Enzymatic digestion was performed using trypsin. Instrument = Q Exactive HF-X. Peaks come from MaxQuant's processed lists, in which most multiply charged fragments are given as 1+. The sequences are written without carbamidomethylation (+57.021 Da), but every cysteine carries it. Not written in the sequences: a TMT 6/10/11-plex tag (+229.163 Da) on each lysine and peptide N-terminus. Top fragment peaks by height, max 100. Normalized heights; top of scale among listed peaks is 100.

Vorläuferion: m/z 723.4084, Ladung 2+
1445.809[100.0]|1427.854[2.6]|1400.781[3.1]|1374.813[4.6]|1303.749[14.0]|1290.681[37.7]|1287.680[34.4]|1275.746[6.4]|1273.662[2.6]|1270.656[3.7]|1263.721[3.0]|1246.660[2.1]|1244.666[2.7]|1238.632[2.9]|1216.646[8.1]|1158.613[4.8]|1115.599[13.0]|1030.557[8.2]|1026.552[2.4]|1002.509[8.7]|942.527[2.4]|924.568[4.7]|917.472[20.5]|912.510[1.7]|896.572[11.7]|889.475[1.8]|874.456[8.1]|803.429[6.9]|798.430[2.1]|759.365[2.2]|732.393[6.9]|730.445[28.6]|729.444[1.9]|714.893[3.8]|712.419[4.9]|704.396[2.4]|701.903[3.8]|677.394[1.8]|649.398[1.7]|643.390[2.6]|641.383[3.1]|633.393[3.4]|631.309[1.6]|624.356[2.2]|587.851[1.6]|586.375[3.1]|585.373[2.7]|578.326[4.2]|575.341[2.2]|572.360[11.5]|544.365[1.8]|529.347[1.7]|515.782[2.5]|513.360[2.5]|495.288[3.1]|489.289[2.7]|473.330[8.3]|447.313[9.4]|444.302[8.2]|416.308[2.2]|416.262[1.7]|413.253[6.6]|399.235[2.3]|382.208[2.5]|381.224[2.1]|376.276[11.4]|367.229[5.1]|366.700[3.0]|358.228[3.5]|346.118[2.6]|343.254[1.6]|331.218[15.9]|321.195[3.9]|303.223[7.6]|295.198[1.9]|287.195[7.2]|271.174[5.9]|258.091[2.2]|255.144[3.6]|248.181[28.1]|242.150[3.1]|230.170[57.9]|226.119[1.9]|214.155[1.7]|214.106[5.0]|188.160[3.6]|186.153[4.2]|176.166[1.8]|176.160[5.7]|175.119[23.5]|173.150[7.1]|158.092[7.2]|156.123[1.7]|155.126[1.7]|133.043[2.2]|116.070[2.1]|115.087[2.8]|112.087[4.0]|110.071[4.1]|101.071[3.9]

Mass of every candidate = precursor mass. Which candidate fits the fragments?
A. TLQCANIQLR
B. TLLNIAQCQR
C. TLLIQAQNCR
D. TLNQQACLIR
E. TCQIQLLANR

A. Matched b and y ions per candidate: 15 for A, 5 for B, 5 for C, 6 for D and 5 for E.

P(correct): 99%
Fragment assignments:
ion	m/z
y1	175.119
y3	416.262
y4	529.347
y5	643.390
y7	874.456
y8	1002.509
y9	1115.599
b1	331.218
b2	444.302
b3	572.360
b4	732.393
b5	803.429
b6	917.472
b7	1030.557
b8	1158.613
y1-NH3	158.092
y2-NH3	271.174
y3-NH3	399.235
a1	303.223
a2	416.308
a3	544.365
a4	704.396
a6	889.475
precursor-NH3^2	714.893
precursor	1445.809
int CAN	346.118
immonium Q	101.071
immonium R-NH3	112.087
immonium C(cam)	133.043
tag ion	230.170